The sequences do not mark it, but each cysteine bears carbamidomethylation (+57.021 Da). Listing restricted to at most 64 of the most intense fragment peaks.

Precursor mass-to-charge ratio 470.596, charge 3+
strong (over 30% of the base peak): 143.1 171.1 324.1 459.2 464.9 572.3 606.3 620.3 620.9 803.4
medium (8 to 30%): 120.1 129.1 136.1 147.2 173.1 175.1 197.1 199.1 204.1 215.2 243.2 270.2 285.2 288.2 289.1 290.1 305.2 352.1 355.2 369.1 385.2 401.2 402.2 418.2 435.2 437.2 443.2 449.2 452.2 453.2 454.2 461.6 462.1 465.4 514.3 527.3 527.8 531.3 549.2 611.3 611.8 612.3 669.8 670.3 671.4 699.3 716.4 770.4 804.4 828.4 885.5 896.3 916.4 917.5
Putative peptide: AVADHLSSDLILR (prob. 0.99)
PTMs: none
Elemental formula: C61H104N18O20
Calculated monoisotopic mass: 1408.7674 Da
Explained intensity: 44%
Cleavages seen: 10 of 12
Protein's organism: Mus musculus
Stretches of unproven order: A3-D4, S8-D9
What each peak is: {"y1": 175.1, "y2": 288.2, "y3": 401.2, "y4": 514.3, "y6": 716.4, "y7": 803.4, "y7++": 402.2, "y8": 916.4, "y8++": 459.2, "y9++": 527.3, "y11++": 620.3, "y12++": 669.8, "b2": 171.1, "b9": 896.3, "y2-H2O": 270.2, "a2": 143.1, "p-H2O+++": 464.9, "y7 M+1": 804.4, "y8 M+1": 917.5}

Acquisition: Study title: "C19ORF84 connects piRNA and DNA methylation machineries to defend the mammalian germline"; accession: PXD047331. The sample originates from Mus musculus. Digestion protease: trypsin. Note that the data were acquired on Orbitrap Fusion Lumos with HCD fragmentation. The fragment scans are low resolution (about ±0.5 m/z).